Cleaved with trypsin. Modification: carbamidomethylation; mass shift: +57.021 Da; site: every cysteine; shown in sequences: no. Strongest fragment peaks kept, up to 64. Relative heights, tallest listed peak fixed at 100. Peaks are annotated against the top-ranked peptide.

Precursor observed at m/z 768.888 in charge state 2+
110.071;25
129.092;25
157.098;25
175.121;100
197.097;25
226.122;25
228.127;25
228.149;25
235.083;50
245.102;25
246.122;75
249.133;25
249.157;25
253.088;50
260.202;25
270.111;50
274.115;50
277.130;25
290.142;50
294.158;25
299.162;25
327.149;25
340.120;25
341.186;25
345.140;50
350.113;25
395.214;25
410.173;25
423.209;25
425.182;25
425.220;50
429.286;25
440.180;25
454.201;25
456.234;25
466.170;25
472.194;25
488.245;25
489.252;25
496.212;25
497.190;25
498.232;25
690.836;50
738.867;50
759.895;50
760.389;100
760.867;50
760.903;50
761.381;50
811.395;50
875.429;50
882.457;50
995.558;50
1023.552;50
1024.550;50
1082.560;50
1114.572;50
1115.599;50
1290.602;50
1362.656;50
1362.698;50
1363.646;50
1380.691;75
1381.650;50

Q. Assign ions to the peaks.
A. 175.121 y1 | 760.389 parent-NH3^2 | 1380.691 y12 | 290.142 y2 | 690.836 y12^2 | 759.895 parent-H2O^2 | 760.903 parent-NH3^2+i | 811.395 b7 | 995.558 a9 | 1023.552 b9 | 1024.550 b9+i | 1114.572 y10 | 1362.656 b12 | 1363.646 y12-NH3 | 110.071 immonium H | 277.130 b2-NH3 | 294.158 b2 | 340.120 internal-SHD | 395.214 a3 | 410.173 y3-NH3 | 423.209 b3 | 425.182 internal-HEGT | 496.212 y4-H2O

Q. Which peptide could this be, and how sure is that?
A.
1. RHEGTMVVISHDR, 0.99

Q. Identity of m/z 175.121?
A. m/z 175.121 represents y1, namely the last residue (R), charge 1+.

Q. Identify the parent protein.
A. Probable ATP-binding protein YbiT (B0X41_02660, A0AB36KGP9, Helicobacter pylori), residues 202 to 214; number of other genes with the same peptide: 35.

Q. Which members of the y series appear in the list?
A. y1, y2, y10 and y12.

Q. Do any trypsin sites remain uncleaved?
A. 1, on the C-terminal side of R1.